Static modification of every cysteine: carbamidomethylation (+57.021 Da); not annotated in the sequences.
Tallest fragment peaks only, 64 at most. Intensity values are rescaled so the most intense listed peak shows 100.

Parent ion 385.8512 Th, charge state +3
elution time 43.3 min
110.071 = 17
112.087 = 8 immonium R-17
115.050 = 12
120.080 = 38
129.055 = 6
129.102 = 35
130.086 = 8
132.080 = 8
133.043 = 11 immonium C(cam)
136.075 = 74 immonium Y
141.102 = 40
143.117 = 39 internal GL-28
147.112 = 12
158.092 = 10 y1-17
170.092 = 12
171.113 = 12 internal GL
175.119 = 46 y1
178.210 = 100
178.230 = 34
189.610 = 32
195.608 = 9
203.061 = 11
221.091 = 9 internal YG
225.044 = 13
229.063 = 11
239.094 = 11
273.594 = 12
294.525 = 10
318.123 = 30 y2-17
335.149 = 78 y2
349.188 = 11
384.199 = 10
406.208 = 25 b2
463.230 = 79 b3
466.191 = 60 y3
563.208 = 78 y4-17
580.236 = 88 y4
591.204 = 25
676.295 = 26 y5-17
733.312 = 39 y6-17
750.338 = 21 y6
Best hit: K(+114.04)YGLNMCR
ID confidence: 0.99
Other contenders: none
Formula: C47H78N16O14S2; Theoretical neutral mass: 1154.5325 Da; Mass error: -0.6 ppm; Share of listed intensity explained: 61%; Bond coverage: 6 of 7; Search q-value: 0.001; Precursor neutral mass: 1154.532 Da; Order not fixed by the main ion series: K1-Y2

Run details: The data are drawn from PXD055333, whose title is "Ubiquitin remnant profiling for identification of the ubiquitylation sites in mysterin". The sample under study is from Homo sapiens. Protease: trypsin. Instrument: Orbitrap Fusion Lumos; fragmentation: HCD.